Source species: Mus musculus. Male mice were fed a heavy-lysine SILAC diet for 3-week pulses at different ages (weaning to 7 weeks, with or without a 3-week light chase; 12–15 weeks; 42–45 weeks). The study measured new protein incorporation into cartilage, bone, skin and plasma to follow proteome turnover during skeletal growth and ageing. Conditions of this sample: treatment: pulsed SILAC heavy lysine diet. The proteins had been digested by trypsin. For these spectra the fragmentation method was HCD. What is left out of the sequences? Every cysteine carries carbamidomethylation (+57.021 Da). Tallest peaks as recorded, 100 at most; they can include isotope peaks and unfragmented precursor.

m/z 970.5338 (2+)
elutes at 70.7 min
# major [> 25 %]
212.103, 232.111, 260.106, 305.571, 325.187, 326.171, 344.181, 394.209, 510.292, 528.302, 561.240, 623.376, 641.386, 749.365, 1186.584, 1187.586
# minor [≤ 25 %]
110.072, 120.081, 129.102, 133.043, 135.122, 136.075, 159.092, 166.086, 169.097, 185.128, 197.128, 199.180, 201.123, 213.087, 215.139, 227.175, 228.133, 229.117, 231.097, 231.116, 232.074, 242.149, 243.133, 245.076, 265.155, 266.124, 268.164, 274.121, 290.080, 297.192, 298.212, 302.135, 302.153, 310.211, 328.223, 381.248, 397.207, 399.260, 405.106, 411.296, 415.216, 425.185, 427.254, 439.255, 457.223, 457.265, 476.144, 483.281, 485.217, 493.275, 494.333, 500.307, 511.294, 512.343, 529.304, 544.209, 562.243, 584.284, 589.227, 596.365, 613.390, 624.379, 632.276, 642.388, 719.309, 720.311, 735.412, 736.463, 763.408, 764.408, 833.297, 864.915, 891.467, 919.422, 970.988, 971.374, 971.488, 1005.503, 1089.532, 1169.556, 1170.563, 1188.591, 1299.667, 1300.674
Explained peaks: y4 = 561.24 | y5 = 632.28 | y6 = 719.31 | y8 = 919.42 | y10 = 1089.53 | y11 = 1186.58 | y12 = 1299.67 | b2 = 231.10 | b3 = 344.18 | b4 = 457.27 | b5 = 528.30 | b6 = 641.39 | y4-NH3 = 544.21 | y11-NH3 = 1169.56 | b2-H2O = 213.09 | b3-H2O = 326.17 | b4-H2O = 439.26 | b5-H2O = 510.29 | b6-H2O = 623.38 | b7-H2O = 736.46 | a5 = 500.31 | a6 = 613.39 | LPG internal = 268.16 | LLA internal = 298.21 | TLL-H2O internal = 310.21 | TLL internal = 328.22 | LLPG internal = 381.25 | TLLA internal = 399.26 | LLAL internal = 411.30 | immonium H = 110.07 | immonium Y = 136.08 | b5-H2O M+1 = 511.29 | b5 M+1 = 529.30 | y4 M+1 = 562.24 | b6-H2O M+1 = 624.38 | b6 M+1 = 642.39 | y6 M+1 = 720.31 | y11-NH3 M+1 = 1170.56 | y11 M+1 = 1187.59 | y11 M+2 = 1188.59 | y12 M+1 = 1300.67
Best candidate: ETLLALLPGLSISAHQNY [0.90]
Modified residues: none
Backbone bonds with an ion: 11 of 17
Neutral mass: 1939.053 Da
Cleavage: one end was not made by the enzyme
Order not shown by the fragments: E1-T2, G9-L10, S11-I12, H15-Y18